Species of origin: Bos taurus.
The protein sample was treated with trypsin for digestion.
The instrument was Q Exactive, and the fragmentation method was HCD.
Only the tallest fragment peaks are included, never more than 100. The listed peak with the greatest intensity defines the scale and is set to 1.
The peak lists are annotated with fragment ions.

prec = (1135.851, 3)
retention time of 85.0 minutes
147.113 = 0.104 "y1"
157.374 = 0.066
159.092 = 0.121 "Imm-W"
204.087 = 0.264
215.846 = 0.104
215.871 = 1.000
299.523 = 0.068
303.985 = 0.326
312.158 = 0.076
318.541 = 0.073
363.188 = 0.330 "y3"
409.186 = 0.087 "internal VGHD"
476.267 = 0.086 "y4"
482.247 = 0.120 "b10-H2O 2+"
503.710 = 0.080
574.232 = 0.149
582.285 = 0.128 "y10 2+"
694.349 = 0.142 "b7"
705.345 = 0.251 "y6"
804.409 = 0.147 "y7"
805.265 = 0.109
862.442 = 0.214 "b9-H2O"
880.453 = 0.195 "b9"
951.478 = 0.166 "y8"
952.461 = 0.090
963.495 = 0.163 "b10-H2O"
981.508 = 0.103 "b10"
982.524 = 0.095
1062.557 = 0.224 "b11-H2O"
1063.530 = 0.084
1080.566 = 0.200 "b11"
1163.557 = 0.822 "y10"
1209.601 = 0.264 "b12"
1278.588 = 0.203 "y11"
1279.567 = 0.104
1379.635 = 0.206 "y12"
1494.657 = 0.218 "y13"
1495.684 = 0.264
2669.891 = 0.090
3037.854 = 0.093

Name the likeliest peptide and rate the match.
SVVGHDVSVTVETQGDDWDTDPDFVNDISEK (confident)

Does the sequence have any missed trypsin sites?
Missed sites: 0.